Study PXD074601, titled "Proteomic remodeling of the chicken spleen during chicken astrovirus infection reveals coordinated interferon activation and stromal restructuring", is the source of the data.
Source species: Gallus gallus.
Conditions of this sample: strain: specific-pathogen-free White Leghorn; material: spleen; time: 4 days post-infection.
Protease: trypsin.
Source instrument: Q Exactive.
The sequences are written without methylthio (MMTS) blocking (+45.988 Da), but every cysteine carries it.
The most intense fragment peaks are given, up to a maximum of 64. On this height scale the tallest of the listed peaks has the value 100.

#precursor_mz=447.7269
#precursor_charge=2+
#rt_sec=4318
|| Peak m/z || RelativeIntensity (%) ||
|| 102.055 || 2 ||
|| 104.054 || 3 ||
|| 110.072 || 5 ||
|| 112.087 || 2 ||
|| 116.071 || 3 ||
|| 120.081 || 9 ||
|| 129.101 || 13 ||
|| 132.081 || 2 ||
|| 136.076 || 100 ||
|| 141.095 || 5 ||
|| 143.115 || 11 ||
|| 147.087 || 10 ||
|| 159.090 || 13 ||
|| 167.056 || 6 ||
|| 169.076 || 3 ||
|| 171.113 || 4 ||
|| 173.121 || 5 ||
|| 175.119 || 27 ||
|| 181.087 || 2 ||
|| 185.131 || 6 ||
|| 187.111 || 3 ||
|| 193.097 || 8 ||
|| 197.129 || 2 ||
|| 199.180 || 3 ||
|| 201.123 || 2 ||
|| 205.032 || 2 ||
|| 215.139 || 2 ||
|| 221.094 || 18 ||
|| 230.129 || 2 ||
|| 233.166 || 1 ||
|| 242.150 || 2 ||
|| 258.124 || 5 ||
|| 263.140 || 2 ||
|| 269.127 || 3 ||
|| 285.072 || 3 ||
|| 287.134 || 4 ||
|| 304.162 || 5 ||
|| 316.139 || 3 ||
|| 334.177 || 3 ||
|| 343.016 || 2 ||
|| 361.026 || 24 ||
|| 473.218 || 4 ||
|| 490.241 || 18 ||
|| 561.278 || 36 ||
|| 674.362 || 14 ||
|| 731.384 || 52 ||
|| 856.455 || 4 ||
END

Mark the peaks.
y1 +R (175.119), y2 +E (304.162), y3 +W (490.241), y4 +A (561.278), y5 +L (674.362), y6 +G (731.384), b2 +YG (221.094), b3 +L (334.177), y2-17 (287.134), y3-17 (473.218), a2 (193.097), int(GL) (171.113), int(LA) (185.131), int(AW-28) (230.129), int(GLA) (242.150), int(AW) (258.124), imm. E (102.055), imm. R-17 (112.087), imm. Y (136.076), imm. W (159.090)

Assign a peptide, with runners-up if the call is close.
1. YGLAWER (confidence 99%)